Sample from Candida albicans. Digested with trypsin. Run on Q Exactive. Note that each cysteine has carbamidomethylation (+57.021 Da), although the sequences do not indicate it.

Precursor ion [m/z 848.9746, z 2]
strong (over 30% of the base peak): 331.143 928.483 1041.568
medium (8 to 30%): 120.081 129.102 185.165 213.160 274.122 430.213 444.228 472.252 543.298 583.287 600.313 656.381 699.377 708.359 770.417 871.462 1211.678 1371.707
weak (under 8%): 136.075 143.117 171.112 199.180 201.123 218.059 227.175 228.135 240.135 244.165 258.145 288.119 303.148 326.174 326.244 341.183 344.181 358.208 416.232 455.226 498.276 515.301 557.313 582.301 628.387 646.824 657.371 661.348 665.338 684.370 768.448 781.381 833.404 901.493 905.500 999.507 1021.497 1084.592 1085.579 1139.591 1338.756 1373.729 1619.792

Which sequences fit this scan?
VLICGIIGTAVQNNPK (99%)

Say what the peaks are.
* 129.102 = y1-18
* 143.117 = internal GI-28
* 171.112 = internal GI
* 185.165 = a2
* 199.180 = internal LI-28
* 213.160 = b2
* 218.059 = internal CG
* 227.175 = internal LI
* 228.135 = internal VQ
* 244.165 = y2
* 274.122 = internal IC
* 326.244 = b3
* 331.143 = internal ICG
* 341.183 = y3-17
* 358.208 = y3
* 444.228 = internal LICG
* 455.226 = y4-17
* 472.252 = y4
* 515.301 = a5
* 543.298 = b5
* 583.287 = y5-17
* 600.313 = y5
* 628.387 = a6
* 656.381 = b6
* 699.377 = y6
* 770.417 = y7
* 871.462 = y8
* 928.483 = y9
* 1041.568 = y10
* 1211.678 = y12
* 1371.707 = y13

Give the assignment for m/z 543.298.
Peak m/z 543.298 -> b5: the first 5 residues (VLICG), charge 1+.